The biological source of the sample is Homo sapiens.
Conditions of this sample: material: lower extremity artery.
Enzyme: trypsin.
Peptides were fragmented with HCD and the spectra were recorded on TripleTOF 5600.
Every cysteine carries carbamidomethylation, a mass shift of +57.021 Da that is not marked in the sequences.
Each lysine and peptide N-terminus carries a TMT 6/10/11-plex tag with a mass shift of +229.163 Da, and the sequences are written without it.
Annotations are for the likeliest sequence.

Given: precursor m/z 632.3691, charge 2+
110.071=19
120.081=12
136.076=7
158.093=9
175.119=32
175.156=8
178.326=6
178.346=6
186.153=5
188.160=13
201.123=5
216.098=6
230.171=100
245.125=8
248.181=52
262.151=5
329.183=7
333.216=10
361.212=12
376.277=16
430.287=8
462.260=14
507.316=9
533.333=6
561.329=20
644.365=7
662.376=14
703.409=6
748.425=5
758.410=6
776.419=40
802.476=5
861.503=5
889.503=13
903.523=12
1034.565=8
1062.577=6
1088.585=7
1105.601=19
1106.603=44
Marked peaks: y1-NH3 (158.093); y1 (175.119); cleaved tag (230.171); y2-NH3 (245.125); y2 (262.151); int TNL (329.183); a1 (333.216); b1 (361.212); b2 (462.260); a3 (533.333); b3 (561.329); b4-H2O (644.365); b4 (662.376); y6 (703.409); a5 (748.425); b5-H2O (758.410); b5 (776.419); y7 (802.476); a6 (861.503); b6 (889.503); y8 (903.523)
Matches: {"MTVTNLLSR": "firm"}
Monoisotopic mass: 1262.7219 Da | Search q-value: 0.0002 | From protein: Leiomodin-1 (LMOD1, P29536) | Location: 461-469 | Order not shown by the fragments: none